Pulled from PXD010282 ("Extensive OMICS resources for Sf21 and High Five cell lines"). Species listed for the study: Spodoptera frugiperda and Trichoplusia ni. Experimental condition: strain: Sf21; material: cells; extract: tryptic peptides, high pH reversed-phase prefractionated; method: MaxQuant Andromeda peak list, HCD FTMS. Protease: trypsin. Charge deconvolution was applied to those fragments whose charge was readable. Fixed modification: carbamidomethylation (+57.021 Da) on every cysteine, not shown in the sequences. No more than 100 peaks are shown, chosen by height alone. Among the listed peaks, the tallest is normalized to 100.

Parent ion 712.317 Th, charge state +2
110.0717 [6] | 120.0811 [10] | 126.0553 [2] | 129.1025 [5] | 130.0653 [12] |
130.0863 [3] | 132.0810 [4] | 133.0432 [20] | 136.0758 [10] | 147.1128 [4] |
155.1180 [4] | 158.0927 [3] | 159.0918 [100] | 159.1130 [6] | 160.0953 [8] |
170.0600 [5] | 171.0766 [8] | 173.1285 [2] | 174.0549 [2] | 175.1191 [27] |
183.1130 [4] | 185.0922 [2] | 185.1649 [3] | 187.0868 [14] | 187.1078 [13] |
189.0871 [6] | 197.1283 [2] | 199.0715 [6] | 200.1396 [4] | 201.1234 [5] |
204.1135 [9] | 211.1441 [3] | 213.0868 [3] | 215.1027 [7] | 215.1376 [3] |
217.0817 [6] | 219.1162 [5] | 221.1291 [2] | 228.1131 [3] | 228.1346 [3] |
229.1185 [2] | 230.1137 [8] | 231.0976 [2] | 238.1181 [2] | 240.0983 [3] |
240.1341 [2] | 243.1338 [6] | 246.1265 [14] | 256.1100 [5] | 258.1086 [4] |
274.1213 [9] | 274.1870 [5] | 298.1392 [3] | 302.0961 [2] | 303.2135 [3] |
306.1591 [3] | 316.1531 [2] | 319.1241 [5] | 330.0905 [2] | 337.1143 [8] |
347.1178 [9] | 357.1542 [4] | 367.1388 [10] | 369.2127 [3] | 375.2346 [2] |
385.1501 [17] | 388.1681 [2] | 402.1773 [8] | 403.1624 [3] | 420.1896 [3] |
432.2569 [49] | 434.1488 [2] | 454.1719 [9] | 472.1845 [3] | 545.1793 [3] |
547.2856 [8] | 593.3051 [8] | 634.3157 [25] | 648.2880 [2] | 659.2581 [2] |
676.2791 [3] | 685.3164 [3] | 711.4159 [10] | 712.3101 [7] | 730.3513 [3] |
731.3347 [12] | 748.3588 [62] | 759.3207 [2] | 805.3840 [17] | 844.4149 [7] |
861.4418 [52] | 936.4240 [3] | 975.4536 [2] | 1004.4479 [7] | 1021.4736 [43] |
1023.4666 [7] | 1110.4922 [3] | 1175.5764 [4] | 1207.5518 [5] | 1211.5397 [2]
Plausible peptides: {"ESWCLNSDGTVR": 0.99}
Modifications: only the fixed ones
Theoretical neutral mass: 1422.6198 Da
Matched intensity: 62%
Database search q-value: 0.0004
Neutral mass: 1422.619 Da
Order not fixed by the main ion series: E1-S2
Peak annotations: 133.0432 is imm. C(cam), 158.0927 is y1-NH3, 159.0918 is imm. W, 160.0953 is imm. W isotope, 173.1285 is int TV-CO, 175.1191 is y1, 183.1130 is int TV-H2O, 189.0871 is a2, 199.0715 is b2-H2O, 200.1396 is int LN-CO, 201.1234 is int TV, 217.0817 is b2, 228.1346 is int LN, 256.1100 is int SW-H2O, 274.1213 is int SW, 274.1870 is y2, 319.1241 is int WC-CO, 347.1178 is int WC, 375.2346 is y3, 385.1501 is b3-H2O, 388.1681 is int CLN, 403.1624 is b3, 432.2569 is y4, 434.1488 is int SWC, 545.1793 is b4-H2O, 547.2856 is y5, 634.3157 is y6, 676.2791 is b5, 730.3513 is y7-H2O, 731.3347 is y7-NH3, 748.3588 is y7, 844.4149 is y8-NH3, 861.4418 is y8, 1004.4479 is y9-NH3, 1021.4736 is y9, 1207.5518 is y10